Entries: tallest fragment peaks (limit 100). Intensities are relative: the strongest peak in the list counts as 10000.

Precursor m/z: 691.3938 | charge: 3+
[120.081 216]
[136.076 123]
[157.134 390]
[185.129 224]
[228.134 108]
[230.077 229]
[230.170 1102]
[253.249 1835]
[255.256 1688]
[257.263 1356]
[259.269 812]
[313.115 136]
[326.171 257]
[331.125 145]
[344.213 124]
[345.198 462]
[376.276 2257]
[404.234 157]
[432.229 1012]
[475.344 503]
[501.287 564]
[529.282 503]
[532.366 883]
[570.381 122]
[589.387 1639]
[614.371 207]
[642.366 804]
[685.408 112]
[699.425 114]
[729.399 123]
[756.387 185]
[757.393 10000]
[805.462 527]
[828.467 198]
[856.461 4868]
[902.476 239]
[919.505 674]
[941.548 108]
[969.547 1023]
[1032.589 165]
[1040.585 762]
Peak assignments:
m/z 157.134: internal-IA-CO
m/z 185.129: internal-IA
m/z 228.134: internal-IN
m/z 230.077: internal-ND
m/z 230.170: whole tag
m/z 313.115: internal-NDT-H2O
m/z 326.171: internal-PLD
m/z 331.125: internal-NDT
m/z 345.198: b1
m/z 376.276: y1
m/z 404.234: a2
m/z 432.229: b2
m/z 475.344: y2
m/z 501.287: a3
m/z 529.282: b3
m/z 532.366: y3
m/z 589.387: y4
m/z 614.371: a4
m/z 642.366: b4
m/z 729.399: a5
m/z 757.393: b5
m/z 805.462: y6
m/z 828.467: a6
m/z 856.461: b6
m/z 902.476: y7-NH3
m/z 919.505: y7
m/z 941.548: a7
m/z 969.547: b7
m/z 1032.589: y8
m/z 1040.585: b8
First choice: [+229.1629]-DSPLDVIAINDTGGVK[+229.1629]
P(correct): 99%
Alternatives: none in contention
Calculated monoisotopic mass: 2071.1567 Da; Intensity explained: 82%; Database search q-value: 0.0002; Observed mass: 2071.160 Da; Residues whose order the peaks leave open: D11-T12

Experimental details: The sample comes from Lathyrus oleraceus subsp. oleraceus. Conditions of this sample: material: seed protein isolate. The digesting enzyme was trypsin. MS/MS acquired on Q Exactive.